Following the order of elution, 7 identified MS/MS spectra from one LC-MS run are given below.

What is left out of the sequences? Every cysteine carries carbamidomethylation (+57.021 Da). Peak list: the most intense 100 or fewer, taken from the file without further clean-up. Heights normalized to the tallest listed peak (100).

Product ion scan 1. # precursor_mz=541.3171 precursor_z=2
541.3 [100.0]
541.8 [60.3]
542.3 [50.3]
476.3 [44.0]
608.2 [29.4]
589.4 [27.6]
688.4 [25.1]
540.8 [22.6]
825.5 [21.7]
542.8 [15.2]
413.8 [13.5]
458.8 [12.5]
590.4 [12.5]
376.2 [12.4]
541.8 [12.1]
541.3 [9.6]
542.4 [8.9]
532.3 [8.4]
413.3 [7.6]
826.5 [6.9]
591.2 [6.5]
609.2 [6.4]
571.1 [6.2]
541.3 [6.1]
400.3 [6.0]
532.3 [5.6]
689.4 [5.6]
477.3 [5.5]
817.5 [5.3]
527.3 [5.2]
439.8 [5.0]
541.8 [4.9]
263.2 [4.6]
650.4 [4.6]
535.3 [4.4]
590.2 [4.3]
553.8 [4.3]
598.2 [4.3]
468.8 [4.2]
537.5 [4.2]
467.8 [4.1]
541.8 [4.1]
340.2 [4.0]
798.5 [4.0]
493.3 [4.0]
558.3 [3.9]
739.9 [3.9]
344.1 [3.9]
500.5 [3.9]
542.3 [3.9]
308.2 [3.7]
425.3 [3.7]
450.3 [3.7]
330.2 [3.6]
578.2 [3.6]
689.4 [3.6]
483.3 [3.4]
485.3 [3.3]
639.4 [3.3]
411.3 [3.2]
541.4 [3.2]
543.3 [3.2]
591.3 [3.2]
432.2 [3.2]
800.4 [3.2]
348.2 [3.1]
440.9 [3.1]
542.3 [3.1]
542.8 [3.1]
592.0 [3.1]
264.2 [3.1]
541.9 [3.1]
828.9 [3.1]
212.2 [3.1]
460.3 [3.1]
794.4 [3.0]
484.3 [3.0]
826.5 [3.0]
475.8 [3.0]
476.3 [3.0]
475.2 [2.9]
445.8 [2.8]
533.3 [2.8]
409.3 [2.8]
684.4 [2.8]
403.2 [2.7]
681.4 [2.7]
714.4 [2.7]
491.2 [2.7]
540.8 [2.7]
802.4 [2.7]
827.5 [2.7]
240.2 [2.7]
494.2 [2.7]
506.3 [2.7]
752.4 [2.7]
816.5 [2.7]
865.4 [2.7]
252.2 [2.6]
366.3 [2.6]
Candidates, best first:
  AGKHVPRAVF (very high, 99%)
Error: +0.4 ppm; Specificity: one end was not made by the enzyme
Fragment annotation: 589.4 [y5], 688.4 [y6], 825.5 [y7], 413.3 [y7^2], 493.3 [b5], 817.5 [b8], 240.2 [b3-NH3], 376.2 [b4-H2O], 476.3 [b5-NH3], 800.4 [b8-NH3], 366.3 [a4], 532.3 [p-H2O^2], 689.4 [y6 M+1], 826.5 [y7 M+1]

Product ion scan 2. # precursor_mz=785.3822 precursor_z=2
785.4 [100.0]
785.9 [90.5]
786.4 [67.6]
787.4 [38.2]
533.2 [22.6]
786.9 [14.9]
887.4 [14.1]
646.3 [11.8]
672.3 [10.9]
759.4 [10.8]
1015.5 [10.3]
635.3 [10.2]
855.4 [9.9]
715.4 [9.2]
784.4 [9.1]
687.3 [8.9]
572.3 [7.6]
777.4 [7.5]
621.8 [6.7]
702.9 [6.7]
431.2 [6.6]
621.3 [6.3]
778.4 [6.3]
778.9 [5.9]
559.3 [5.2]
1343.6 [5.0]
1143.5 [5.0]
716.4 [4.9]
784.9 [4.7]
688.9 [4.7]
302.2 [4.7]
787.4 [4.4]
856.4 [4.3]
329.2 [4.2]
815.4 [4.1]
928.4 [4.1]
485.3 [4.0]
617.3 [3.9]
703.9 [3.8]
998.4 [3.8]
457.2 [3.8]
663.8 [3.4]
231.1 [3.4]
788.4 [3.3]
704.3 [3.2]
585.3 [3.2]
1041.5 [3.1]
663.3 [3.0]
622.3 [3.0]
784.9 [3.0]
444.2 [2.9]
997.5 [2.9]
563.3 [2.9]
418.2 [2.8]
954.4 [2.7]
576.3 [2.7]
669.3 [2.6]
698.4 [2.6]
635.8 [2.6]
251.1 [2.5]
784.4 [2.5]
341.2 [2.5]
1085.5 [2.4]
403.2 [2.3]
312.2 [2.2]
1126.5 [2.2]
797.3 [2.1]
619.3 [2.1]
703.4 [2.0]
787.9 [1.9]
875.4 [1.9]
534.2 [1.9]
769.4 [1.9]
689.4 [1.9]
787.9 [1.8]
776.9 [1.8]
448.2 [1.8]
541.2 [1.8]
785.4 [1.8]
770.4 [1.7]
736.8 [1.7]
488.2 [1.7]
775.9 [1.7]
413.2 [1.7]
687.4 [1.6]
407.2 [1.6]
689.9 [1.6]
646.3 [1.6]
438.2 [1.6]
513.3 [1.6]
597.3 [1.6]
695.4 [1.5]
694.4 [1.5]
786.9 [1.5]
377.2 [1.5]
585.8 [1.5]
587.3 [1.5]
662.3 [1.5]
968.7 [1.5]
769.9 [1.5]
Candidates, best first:
  KNEIMVAPDKDYF (very high, 99%)
Error: -2.9 ppm; From protein: Dynein light chain roadblock-type 1 (DYNLRB1, Q9NP97); Specificity: one end was not made by the enzyme
Fragment annotation: 329.2 [y2], 444.2 [y3], 572.3 [y4], 687.3 [y5], 855.4 [y7], 954.4 [y8], 1085.5 [y9], 485.3 [b4], 715.4 [b6], 998.4 [b9], 1126.5 [b10], 669.3 [y5-H2O], 698.4 [b6-NH3], 769.4 [b7-NH3], 457.2 [a4], 716.4 [b6 M+1], 856.4 [y7 M+1]

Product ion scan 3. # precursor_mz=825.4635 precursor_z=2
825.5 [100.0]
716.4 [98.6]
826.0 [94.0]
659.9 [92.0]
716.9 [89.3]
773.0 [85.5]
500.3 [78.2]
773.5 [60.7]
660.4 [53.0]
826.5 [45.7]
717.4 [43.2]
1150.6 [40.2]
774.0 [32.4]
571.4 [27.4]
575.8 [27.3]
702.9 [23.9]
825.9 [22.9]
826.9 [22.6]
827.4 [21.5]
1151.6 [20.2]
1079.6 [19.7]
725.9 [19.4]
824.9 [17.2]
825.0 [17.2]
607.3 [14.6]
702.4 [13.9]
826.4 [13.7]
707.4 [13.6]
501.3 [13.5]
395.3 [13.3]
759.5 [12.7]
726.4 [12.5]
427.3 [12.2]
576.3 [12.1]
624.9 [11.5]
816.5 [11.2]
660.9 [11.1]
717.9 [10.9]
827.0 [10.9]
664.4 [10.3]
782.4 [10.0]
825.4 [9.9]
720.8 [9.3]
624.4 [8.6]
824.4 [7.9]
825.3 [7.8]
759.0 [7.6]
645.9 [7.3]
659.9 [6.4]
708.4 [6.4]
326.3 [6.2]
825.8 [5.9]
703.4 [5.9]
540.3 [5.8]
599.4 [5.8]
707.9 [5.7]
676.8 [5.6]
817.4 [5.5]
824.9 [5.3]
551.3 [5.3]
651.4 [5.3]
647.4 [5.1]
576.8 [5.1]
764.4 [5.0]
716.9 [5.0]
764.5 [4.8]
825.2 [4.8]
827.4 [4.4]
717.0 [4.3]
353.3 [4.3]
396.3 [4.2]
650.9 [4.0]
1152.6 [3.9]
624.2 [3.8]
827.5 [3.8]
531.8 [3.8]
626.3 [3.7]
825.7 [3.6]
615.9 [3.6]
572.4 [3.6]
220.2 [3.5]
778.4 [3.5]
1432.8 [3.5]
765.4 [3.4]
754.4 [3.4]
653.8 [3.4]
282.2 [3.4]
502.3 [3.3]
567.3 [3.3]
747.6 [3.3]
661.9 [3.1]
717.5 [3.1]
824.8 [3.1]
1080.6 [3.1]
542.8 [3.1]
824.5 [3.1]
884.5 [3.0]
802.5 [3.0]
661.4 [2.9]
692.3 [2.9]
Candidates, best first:
  KAVDHINSTIAPALIS (very high, 99%)
Error: -1.4 ppm; From protein: Gamma-enolase (ENO2, P09104); Specificity: one end was not made by the enzyme
Fragment annotation: 500.3 [y5], 571.4 [y6], 725.9 [y14^2], 551.3 [b5], 664.4 [b6], 778.4 [b7], 1079.6 [b10], 1150.6 [b11], 575.8 [b11^2], 624.4 [b12^2], 659.9 [b13^2], 716.4 [b14^2], 773.0 [b15^2], 1432.8 [y14-H2O], 282.2 [b3-NH3], 647.4 [b6-NH3], 816.5 [p-H2O^2], 501.3 [y5 M+1], 572.4 [y6 M+1], 1080.6 [b10 M+1], 1151.6 [b11 M+1]

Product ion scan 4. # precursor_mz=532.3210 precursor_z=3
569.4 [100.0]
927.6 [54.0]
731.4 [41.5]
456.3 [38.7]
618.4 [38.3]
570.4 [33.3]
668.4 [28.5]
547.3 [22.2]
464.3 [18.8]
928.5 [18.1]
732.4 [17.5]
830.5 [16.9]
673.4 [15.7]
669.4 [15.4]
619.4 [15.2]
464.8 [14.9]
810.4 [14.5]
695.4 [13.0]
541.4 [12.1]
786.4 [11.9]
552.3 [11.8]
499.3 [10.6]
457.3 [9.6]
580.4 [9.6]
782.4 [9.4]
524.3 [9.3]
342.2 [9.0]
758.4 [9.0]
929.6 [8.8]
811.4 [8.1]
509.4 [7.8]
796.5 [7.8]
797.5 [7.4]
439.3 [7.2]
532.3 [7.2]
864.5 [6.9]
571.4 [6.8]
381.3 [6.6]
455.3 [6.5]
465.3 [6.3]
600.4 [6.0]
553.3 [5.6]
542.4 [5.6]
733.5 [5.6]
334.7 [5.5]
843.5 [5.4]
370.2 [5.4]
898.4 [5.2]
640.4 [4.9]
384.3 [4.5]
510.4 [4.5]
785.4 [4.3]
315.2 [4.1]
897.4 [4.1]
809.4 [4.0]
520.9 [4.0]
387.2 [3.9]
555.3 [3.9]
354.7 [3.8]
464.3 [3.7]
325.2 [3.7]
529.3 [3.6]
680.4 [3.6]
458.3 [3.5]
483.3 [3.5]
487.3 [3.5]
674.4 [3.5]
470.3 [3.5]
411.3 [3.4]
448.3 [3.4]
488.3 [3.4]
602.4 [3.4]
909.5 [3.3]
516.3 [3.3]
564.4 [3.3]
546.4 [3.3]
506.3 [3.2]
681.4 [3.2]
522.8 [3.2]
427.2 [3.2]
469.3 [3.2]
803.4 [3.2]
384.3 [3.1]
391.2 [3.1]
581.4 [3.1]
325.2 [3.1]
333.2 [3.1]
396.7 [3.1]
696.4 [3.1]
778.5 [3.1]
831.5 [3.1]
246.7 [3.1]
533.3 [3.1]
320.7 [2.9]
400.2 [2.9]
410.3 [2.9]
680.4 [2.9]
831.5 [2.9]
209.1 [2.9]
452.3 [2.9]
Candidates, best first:
  NKVNIVPVIAKADTL (very high, 99%)
Error: -2.6 ppm; From protein: Septin-2 (SEPTIN2, Q15019); Specificity: one end was not made by the enzyme
Fragment annotation: 547.3 [y5], 618.4 [y6], 731.4 [y7], 830.5 [y8], 927.6 [y9], 464.3 [y9^2], 342.2 [b3], 456.3 [b4], 569.4 [b5], 668.4 [b6], 864.5 [b8], 529.3 [y5-H2O], 600.4 [y6-H2O], 439.3 [b4-NH3], 552.3 [b5-NH3], 541.4 [a5], 457.3 [b4 M+1], 553.3 [b5-NH3 M+1], 619.4 [y6 M+1], 669.4 [b6 M+1], 831.5 [y8 M+1], 928.5 [y9 M+1]

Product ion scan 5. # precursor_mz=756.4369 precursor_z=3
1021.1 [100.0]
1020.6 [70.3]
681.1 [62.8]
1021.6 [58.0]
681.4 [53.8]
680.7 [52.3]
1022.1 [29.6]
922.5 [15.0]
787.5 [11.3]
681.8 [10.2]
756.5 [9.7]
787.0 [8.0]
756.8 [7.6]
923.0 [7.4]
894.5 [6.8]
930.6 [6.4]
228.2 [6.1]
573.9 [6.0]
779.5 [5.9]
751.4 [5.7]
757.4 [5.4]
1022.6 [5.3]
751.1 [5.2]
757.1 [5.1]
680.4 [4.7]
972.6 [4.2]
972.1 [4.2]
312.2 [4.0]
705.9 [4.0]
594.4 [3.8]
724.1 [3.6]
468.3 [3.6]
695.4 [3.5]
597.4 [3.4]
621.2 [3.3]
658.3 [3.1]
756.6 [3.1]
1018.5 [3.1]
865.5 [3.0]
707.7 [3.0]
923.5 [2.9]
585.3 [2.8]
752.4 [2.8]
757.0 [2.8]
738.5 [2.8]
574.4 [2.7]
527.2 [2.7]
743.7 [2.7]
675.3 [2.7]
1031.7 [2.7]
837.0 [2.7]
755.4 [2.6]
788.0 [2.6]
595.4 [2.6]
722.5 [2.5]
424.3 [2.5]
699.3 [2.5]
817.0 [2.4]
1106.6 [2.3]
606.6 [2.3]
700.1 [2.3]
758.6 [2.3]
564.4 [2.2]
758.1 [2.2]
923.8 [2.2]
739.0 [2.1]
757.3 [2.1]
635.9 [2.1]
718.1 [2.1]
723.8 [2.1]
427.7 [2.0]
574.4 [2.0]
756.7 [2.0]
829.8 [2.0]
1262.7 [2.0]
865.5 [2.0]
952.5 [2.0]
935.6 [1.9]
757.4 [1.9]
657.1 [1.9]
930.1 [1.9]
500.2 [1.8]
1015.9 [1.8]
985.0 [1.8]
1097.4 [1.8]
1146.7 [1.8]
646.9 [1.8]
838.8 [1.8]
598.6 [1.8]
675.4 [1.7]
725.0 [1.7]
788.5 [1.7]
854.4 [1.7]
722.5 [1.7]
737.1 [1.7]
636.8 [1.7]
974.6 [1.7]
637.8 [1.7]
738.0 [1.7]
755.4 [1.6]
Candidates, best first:
  VQPVDGVVLVDPDLVKGKKVY (very high, 99%)
Error: -2.1 ppm; From protein: S-arrestin (SAG, P10523); Specificity: one end was not made by the enzyme
Fragment annotation: 594.4 [y5], 722.5 [y6], 573.9 [y10^2], 681.1 [y12^2], 787.0 [y14^2], 922.5 [y17^2], 972.1 [y18^2], 1021.1 [y19^2], 228.2 [b2], 424.3 [b4], 695.4 [b7], 1031.7 [y9-H2O]

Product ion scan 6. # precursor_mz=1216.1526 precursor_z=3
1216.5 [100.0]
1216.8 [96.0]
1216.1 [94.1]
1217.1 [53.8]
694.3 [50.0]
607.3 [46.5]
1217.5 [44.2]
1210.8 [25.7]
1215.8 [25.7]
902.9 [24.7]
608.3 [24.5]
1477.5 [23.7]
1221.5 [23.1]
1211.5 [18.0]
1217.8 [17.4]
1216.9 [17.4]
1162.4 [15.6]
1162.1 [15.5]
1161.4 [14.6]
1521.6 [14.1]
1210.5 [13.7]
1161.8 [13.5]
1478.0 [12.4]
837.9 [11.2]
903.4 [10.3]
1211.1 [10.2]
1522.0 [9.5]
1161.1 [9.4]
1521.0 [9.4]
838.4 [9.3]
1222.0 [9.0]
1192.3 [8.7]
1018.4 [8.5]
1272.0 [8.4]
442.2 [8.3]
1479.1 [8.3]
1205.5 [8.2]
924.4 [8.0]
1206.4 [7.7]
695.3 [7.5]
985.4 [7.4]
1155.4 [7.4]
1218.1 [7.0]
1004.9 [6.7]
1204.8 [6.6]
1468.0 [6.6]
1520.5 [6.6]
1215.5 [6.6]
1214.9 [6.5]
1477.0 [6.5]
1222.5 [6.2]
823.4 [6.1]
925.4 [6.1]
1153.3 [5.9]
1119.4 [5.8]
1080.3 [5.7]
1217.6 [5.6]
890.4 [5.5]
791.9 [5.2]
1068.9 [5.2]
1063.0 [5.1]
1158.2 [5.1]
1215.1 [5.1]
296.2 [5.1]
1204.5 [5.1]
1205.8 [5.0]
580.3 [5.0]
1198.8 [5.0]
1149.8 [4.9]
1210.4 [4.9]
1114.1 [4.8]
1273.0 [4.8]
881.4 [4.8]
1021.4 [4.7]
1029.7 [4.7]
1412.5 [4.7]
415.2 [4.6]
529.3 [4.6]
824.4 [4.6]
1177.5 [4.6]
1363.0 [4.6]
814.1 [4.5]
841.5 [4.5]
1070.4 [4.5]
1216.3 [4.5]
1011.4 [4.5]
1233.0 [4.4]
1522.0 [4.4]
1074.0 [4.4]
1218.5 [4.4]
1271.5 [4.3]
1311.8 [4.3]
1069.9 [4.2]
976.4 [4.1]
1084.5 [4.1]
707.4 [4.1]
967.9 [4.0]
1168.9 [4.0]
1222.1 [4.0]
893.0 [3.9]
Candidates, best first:
  SEPTPMDEMSTPRDVMSDETNNEETESPSQEF (high, 90%)
Error: -5.3 ppm; From protein: Microtubule-associated protein 1B (MAP1B, P46821); Specificity: one end was not made by the enzyme
Fragment annotation: 607.3 [y5], 694.3 [y6], 823.4 [y7], 924.4 [y8], 1221.5 [y21^2], 1271.5 [y22^2], 415.2 [b4], 1018.4 [b9], 902.9 [b16^2], 1233.0 [b22^2], 1412.5 [b25^2], 1477.5 [b26^2], 1520.5 [b27^2], 296.2 [b3-H2O], 1210.5 [p-H2O^3], 608.3 [y5 M+1], 695.3 [y6 M+1], 925.4 [y8 M+1]

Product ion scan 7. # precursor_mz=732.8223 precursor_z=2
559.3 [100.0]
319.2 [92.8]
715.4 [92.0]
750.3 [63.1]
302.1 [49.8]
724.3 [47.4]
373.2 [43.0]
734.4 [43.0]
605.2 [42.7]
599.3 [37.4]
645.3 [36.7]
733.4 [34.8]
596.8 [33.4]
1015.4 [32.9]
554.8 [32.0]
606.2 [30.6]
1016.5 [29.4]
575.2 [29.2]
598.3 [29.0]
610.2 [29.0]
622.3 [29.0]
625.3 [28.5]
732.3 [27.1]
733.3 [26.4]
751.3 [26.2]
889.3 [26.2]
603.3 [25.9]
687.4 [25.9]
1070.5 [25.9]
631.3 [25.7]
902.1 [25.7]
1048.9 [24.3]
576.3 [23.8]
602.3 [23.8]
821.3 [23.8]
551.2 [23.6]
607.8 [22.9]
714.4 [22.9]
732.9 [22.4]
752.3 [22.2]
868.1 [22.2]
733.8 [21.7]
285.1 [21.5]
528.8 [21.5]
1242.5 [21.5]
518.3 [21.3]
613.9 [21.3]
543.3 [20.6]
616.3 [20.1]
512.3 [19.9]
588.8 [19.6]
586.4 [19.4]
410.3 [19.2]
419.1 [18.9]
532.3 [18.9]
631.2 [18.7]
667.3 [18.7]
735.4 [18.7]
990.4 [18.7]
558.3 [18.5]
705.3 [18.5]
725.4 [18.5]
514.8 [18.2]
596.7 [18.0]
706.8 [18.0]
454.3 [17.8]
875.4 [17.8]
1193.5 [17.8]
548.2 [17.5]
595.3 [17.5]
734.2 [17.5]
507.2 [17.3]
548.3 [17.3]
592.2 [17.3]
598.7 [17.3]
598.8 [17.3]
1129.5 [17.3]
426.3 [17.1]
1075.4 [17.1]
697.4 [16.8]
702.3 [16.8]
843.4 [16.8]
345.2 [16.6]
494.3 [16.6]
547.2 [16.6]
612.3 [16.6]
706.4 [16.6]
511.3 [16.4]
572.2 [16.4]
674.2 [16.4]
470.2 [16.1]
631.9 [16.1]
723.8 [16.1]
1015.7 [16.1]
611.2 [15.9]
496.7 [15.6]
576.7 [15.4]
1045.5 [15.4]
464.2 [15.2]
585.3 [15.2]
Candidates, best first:
  SALTGEGVQDGMNW (very high, 99%)
Error: -3.4 ppm; From protein: ADP-ribosylation factor-like protein 3 (ARL3, P36405); Specificity: one end was not made by the enzyme
Fragment annotation: 319.2 [y2], 507.2 [y4], 622.3 [y5], 750.3 [y6], 1193.5 [y11], 373.2 [b4], 559.3 [b6], 616.3 [b7], 715.4 [b8], 843.4 [b9], 1015.4 [b11], 302.1 [y2-NH3], 605.2 [y5-NH3], 889.3 [y8-NH3], 598.3 [b7-H2O], 697.4 [b8-H2O], 1129.5 [b12-NH3], 723.8 [p-H2O^2], 751.3 [y6 M+1]

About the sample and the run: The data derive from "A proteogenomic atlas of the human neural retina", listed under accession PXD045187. The sample comes from Homo sapiens. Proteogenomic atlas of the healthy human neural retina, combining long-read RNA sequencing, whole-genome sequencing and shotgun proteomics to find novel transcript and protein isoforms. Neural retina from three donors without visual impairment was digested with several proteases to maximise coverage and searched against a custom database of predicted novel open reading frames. The sample: material: neural retina; clinical group: healthy (no visual impairment). Peptides were generated by digestion with chymotrypsin. MS used: timsTOF Pro 2. Fragment m/z values are accurate only to about 0.5.